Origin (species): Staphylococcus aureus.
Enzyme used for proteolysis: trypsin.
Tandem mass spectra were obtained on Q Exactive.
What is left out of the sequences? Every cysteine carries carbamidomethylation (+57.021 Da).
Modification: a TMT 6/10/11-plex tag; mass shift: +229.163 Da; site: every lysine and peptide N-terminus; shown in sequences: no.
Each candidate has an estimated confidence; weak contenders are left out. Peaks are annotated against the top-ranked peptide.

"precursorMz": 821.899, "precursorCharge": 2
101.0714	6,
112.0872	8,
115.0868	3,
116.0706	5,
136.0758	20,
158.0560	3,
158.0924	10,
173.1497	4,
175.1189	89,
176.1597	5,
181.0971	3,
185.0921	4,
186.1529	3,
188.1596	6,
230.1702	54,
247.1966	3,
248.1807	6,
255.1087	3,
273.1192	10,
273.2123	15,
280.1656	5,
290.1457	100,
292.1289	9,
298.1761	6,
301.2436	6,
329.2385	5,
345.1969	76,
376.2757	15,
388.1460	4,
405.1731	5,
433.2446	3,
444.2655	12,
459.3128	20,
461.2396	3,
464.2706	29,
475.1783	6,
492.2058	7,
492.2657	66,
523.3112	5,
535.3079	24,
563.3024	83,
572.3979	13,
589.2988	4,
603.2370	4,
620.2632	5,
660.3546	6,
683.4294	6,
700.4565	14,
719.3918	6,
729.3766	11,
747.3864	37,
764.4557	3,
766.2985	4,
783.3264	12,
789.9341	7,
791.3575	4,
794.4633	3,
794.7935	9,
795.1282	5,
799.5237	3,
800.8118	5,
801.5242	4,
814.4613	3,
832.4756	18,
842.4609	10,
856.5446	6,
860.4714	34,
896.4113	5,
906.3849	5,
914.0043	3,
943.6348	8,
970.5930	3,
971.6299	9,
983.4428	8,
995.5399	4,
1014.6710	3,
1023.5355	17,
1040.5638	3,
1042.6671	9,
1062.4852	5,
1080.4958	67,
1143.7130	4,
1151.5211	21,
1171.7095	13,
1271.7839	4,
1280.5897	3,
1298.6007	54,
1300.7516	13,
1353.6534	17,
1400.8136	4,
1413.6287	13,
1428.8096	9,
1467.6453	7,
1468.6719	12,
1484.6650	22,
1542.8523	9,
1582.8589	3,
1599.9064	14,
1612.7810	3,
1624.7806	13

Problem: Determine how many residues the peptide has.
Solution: Residue count: 12.

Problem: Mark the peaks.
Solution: imm. Q 101.0714, imm. R-NH3 112.0872, imm. Y 136.0758, y1-NH3 158.0924, y1 175.1189, int. PS 185.0921, intact tag 230.1702, y2-NH3 273.1192, int. PSI-H2O 280.1656, y2 290.1457, int. YQ 292.1289, int. PSI 298.1761, b1 345.1969, y3-NH3 388.1460, y3 405.1731, int. PSIY 461.2396, a2 464.2706, y4-NH3 475.1783, y4 492.2058, b2 492.2657, a3 535.3079, b3 563.3024, int. PSIYQ 589.2988, y5-NH3 603.2370, y5 620.2632, b4 660.3546, a5 719.3918, b5-H2O 729.3766, b5 747.3864, y6-NH3 766.2985, y6 783.3264, a6 832.4756, b6-H2O 842.4609, b6 860.4714, y7 896.4113, y8 983.4428, a7 995.5399, b7 1023.5355, y9-H2O 1062.4852, y9 1080.4958, y11-H2O 1280.5897, y11 1298.6007, b10 1353.6534, b11 1468.6719

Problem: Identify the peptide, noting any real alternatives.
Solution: {"DFAPSIYQSDDR": 0.99}